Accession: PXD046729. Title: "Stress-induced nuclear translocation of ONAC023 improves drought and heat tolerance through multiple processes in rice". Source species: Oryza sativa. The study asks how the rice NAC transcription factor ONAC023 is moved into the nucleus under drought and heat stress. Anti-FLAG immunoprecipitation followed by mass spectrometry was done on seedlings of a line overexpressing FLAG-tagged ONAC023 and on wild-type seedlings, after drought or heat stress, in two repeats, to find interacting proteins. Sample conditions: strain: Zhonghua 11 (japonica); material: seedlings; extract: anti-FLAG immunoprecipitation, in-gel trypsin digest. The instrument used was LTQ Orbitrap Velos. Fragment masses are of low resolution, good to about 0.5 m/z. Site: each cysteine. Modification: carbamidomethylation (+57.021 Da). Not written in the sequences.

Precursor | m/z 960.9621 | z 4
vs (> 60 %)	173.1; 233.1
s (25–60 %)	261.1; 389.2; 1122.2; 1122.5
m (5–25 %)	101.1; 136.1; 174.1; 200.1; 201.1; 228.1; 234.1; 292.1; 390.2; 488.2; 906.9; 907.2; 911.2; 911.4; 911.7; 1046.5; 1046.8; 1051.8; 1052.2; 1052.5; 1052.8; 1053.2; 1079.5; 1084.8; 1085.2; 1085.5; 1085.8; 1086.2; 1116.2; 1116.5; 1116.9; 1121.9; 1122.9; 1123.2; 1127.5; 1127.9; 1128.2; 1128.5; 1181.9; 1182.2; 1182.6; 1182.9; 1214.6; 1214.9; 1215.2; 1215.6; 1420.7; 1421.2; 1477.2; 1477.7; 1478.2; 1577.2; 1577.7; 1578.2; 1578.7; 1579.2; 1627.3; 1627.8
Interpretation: no reliable match
Measured neutral mass: 3839.819 Da